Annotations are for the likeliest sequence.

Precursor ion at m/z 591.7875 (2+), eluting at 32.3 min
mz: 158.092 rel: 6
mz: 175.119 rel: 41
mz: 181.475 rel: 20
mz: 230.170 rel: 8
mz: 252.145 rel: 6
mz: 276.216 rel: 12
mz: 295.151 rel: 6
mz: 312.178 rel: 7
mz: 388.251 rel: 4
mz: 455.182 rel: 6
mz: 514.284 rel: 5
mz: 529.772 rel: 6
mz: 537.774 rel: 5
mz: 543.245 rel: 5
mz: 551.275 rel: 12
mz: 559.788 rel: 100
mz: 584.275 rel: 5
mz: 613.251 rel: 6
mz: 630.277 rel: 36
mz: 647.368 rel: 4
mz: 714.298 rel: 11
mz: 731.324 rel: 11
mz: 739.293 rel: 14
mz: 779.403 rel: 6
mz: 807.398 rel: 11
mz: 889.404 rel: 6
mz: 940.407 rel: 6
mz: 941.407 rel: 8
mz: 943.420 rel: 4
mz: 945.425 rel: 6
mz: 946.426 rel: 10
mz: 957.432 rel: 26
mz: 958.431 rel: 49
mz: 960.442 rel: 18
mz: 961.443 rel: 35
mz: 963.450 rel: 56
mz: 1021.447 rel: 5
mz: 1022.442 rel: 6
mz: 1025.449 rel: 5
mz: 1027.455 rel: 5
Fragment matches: 175.119: y1; 312.178: y2; 543.245: y4; 630.277: y5; 731.324: y6; 158.092: y1-NH3; 295.151: y2-NH3; 455.182: y3-NH3; 613.251: y5-NH3; 714.298: y6-NH3; 647.368: b4-CH4SO; 807.398: b5-CH4SO; 559.788: p-CH4SO^2+
Top candidate: [+304.2071]-M[+15.9949]TSAC[+57.0215]HR - near certain
Mods: a TMTpro tag on the N-terminus, oxidation on M1 and carbamidomethylation on C5 | Molecular formula: C40[13C]7H80N14[15N]2O15S2 | Mass error: -0.1 ppm | Explained intensity: 42% | Backbone bonds with an ion: 5 of 6 | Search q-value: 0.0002 | Protein match: Mitochondrial import inner membrane translocase subunit Tim10 (TIMM10, P62072) | Location: 25-31 | Species: Homo sapiens | Residues whose order the peaks leave open: A4-C5

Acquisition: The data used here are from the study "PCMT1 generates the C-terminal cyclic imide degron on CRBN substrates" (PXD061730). Species in the dataset: Homo sapiens and Mus musculus. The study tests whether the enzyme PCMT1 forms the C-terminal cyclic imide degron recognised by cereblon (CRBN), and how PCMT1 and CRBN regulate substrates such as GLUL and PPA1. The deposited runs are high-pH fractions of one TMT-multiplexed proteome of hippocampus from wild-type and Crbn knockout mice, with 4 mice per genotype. Digestion was done with trypsin. Acquisition details: instrument Orbitrap Eclipse, fragmentation HCD.